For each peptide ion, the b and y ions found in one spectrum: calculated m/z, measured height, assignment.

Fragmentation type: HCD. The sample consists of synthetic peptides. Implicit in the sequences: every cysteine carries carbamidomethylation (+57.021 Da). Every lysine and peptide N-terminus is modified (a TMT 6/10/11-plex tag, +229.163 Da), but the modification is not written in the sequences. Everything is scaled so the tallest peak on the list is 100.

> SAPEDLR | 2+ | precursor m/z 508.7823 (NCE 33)
175.119/9 = y1,
288.203/100 = y2,
317.202/4 = b1,
388.239/10 = b2,
403.230/2 = y3,
614.335/3 = b4,
629.325/1 = y5,
729.362/45 = b5,
842.446/1 = b6

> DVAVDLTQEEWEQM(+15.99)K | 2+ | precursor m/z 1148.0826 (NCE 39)
345.197/91 = b1,
376.276/36 = y1,
444.266/61 = b2,
515.303/87 = b3,
523.311/6 = y2,
614.371/38 = b4,
651.370/6 = y3,
729.398/100 = b5,
780.412/3 = y4,
842.482/19 = b6,
943.530/11 = b7,
966.492/2 = y5,
1071.588/6 = b8,
1095.534/1 = y6,
1200.631/7 = b9,
1329.674/8 = b10,
1515.753/1 = b11,
1644.795/1 = b12

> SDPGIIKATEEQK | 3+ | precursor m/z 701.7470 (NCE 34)
317.202/7 = b1,
376.276/11 = y1,
432.229/100 = b2,
504.334/10 = y2,
585.368/13 = b7^2,
620.887/9 = b8^2,
633.377/9 = y3,
646.385/8 = y7^2,
671.411/8 = b9^2,
699.387/7 = b5,
735.932/9 = b10^2,
759.469/3 = y9^2,
762.419/6 = y4,
787.980/2 = y10^2,
800.453/7 = b11^2,
812.472/3 = b6,
836.506/70 = y11^2,
863.467/7 = y5,
864.483/6 = b12^2,
894.019/3 = y12^2,
934.504/7 = y6,
1291.762/1 = y7

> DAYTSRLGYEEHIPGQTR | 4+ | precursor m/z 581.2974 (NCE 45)
175.119/25 = y1,
276.167/5 = y2,
279.653/9 = y5^2,
345.197/21 = b1,
404.225/3 = y3,
416.234/11 = b2,
461.247/22 = y4,
462.243/11 = b6^2,
518.785/1 = b7^2,
547.296/7 = b8^2,
558.299/100 = y5,
579.298/9 = b3,
628.827/10 = b9^2,
671.383/5 = y6,
680.345/12 = b4,
693.349/33 = b10^2,
757.870/22 = b11^2,
767.377/2 = b5,
1229.591/1 = y10

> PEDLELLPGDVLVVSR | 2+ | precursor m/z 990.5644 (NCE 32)
175.119/17 = y1,
262.151/6 = y2,
361.219/7 = y3,
456.266/20 = b2,
460.288/4 = y4,
571.292/100 = b3,
573.372/3 = y5,
672.440/64 = y6,
684.377/16 = b4,
787.467/3 = y7,
813.419/43 = b5,
844.489/3 = y8,
926.503/53 = b6,
941.541/78 = y9,
1039.587/95 = b7,
1054.625/22 = y10,
1136.640/1 = b8,
1167.710/22 = y11,
1193.661/1 = b9,
1296.752/13 = y12,
1308.688/25 = b10,
1407.757/5 = b11,
1409.836/46 = y13,
1520.841/3 = b12,
1524.863/12 = y14,
1619.909/2 = b13,
1653.906/2 = y15,
1718.978/2 = b14,
1806.010/5 = b15

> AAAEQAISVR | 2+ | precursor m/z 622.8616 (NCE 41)
175.119/97 = y1,
274.187/15 = y2,
301.207/49 = b1,
361.219/17 = y3,
372.244/41 = b2,
443.282/51 = b3,
474.303/10 = y4,
545.341/14 = y5,
572.324/77 = b4,
673.399/41 = y6,
700.383/91 = b5,
771.420/100 = b6,
802.442/12 = y7,
873.479/24 = y8,
884.504/22 = b7,
944.516/42 = y9,
971.536/13 = b8

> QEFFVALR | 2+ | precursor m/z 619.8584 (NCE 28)
175.119/100 = y1,
288.203/5 = y2,
358.229/32 = b1,
359.240/10 = y3,
458.309/2 = y4,
487.271/29 = b2,
605.377/5 = y5,
634.340/12 = b3,
752.445/11 = y6,
781.408/15 = b4,
880.477/16 = b5,
881.488/16 = y7,
951.514/22 = b6,
1064.598/13 = b7

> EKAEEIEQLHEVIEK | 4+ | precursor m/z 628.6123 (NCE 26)
376.276/11 = y1,
423.760/1 = y5^2,
458.779/2 = b4^2,
492.290/15 = y6^2,
505.318/27 = y2,
523.300/3 = b5^2,
548.832/2 = y7^2,
555.979/37 = b10^3,
579.842/3 = b6^2,
598.993/100 = b11^3,
599.326/82 = y13^3,
612.861/2 = y8^2,
618.402/38 = y3,
632.016/69 = b12^3,
644.363/9 = b7^2,
669.710/25 = b13^3,
708.393/22 = b8^2,
712.724/10 = b14^3,
716.471/1 = b2,
717.471/28 = y4,
764.935/25 = b9^2,
798.446/1 = y11^2,
833.464/3 = b10^2,
846.513/17 = y5,
983.572/2 = y6